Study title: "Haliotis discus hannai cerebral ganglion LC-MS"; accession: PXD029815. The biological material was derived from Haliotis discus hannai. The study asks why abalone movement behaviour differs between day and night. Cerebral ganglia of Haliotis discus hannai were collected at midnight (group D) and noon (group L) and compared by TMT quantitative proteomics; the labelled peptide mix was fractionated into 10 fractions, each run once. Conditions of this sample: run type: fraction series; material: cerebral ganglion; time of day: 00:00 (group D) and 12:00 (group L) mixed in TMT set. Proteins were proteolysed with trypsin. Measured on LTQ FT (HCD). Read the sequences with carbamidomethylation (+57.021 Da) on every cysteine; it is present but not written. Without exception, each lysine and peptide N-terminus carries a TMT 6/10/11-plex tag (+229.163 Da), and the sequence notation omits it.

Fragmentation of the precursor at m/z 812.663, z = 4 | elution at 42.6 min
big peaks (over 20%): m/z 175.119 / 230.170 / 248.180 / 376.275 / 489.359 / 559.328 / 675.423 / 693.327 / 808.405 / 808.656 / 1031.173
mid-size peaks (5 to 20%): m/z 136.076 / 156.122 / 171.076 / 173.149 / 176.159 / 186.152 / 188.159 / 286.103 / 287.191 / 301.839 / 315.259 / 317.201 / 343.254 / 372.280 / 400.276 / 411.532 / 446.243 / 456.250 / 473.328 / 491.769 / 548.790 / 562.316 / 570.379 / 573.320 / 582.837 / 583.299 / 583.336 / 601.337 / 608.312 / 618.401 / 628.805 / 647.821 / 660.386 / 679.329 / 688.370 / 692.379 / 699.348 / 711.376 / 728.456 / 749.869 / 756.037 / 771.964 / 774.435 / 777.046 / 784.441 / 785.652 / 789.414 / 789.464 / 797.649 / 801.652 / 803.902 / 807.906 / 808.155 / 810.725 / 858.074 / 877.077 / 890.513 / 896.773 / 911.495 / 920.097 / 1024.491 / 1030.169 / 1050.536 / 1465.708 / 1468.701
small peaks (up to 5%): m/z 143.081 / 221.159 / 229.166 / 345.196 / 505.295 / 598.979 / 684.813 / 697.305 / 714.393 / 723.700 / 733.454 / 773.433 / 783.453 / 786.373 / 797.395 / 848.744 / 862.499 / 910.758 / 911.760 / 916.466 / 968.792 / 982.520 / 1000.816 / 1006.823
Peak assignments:
756.037: y17 3+
287.191: b1
400.276: b2
660.386: b4
774.435: b5
911.495: b6
456.250: b6 2+
491.769: b7 2+
548.790: b8 2+
628.805: b9 2+
693.327: b10 2+
749.869: b11 2+
684.813: b10-NH3 2+
372.280: a2
808.155: precursor-H2O 4+
808.405: precursor-NH3 4+
136.076: immonium Y
230.170: whole tag
808.656: precursor-NH3 4+ M+1
Call: GLPYNHANCEIQAM(ox)KTPLRPFSDN
P(correct): 0.60
Other contenders: GLPYNHANCEIQAMKTP(ox)LRPFSDN - 0.10; GLPYNHANCEIQAMKTPLRP(ox)FSDN - 0.10; something else - 0.20
The doubt is over which residue is modified.